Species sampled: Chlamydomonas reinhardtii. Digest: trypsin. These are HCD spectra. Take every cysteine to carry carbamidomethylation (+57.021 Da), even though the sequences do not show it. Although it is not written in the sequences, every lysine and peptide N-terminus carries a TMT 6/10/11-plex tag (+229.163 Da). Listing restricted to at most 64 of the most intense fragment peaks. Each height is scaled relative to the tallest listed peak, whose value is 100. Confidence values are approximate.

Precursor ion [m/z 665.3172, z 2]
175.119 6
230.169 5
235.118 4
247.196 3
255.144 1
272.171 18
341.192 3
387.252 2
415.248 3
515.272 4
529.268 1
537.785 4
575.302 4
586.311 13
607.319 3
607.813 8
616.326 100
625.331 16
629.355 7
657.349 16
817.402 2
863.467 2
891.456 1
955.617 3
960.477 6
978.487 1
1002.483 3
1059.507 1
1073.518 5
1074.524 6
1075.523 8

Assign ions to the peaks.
[(175.119, "y1"), (230.169, "intact tag"), (235.118, "internal-PH"), (255.144, "y2-NH3"), (272.171, "y2"), (341.192, "y3-H3PO4"), (387.252, "a3"), (415.248, "b3"), (529.268, "b11-H3PO4++"), (575.302, "y5-H3PO4"), (586.311, "b6"), (616.326, "precursor-H3PO4++"), (629.355, "a7"), (657.349, "b7"), (817.402, "y9-H3PO4"), (863.467, "a9"), (891.456, "b9"), (960.477, "b10-H3PO4")]

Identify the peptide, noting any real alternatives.
GGAGGGAPHS[Phospho]PR
Est. probability: 99%

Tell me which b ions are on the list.
b3, b6, b7 and b9.

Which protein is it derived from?
Uncharacterized protein (CHLRE_12g484450v5, A0A2K3D1Q4), residues 566 to 577.